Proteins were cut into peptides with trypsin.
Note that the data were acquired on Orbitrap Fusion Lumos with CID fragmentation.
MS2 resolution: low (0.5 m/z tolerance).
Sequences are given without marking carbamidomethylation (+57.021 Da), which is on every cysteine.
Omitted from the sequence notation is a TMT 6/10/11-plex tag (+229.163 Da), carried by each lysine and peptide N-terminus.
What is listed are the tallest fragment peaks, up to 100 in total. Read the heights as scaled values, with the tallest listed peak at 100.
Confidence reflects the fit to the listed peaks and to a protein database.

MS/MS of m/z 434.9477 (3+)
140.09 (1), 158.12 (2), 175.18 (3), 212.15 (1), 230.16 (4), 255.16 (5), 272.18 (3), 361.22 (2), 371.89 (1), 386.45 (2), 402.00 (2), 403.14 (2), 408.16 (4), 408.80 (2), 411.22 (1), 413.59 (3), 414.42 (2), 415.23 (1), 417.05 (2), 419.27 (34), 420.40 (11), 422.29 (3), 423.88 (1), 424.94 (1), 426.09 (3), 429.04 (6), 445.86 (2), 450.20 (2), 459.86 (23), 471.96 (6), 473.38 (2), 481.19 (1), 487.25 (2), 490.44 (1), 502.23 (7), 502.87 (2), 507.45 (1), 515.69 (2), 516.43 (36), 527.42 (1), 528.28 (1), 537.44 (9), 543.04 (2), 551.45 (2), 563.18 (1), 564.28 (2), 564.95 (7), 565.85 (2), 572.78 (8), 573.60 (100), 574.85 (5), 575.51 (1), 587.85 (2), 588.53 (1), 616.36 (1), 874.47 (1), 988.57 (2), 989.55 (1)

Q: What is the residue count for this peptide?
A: Residue count: 7.

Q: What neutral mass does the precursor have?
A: M = (m/z − 1.00728) × 3 = 1301.821 Da.

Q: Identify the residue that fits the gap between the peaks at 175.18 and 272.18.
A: Peak-to-peak difference 97.00; matches proline (P), residue mass 97.05.

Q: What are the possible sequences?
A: MVTKIPR [98%]

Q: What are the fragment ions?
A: 175.18 = y1; 272.18 = y2; 422.29 = y5(2+); 471.96 = y6(2+); 459.86 = b4(2+); 516.43 = b5(2+); 564.95 = b6(2+); 255.16 = y2-NH3; 429.04 = parent-H2O(3+)